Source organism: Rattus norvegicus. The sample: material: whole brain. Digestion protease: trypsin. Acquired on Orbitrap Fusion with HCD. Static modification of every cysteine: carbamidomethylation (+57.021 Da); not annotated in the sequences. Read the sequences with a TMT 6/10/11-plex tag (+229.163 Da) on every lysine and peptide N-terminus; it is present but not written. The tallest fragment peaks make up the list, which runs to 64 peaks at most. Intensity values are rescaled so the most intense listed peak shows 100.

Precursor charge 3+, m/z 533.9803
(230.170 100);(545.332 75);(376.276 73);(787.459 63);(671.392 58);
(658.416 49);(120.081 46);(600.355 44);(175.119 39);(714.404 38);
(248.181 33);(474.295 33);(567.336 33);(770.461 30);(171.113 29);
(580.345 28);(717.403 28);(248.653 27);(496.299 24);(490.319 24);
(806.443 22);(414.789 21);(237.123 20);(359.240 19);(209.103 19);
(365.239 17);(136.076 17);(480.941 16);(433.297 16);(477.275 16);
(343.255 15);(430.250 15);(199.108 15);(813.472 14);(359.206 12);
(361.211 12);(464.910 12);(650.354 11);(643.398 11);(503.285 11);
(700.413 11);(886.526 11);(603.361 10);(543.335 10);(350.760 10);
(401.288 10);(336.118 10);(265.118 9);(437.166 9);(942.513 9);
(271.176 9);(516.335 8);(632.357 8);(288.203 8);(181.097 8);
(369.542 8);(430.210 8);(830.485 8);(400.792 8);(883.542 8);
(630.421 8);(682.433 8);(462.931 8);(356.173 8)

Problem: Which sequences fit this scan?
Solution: {"MLALEVFAHALR": "99%"}

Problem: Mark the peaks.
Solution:
120.081 → imm(F)
175.119 → y1
230.170 → tag ion
248.653 → y4++
271.176 → y2-NH3
288.203 → y2
356.173 → internal FAH
359.240 → y3
361.211 → b1
474.295 → b2
496.299 → y4
545.332 → b3
567.336 → y5
630.421 → a4
658.416 → b4
714.404 → y6
787.459 → b5
813.472 → y7
886.526 → b6
942.513 → y8

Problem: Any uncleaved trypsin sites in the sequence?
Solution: Missed cleavages: none.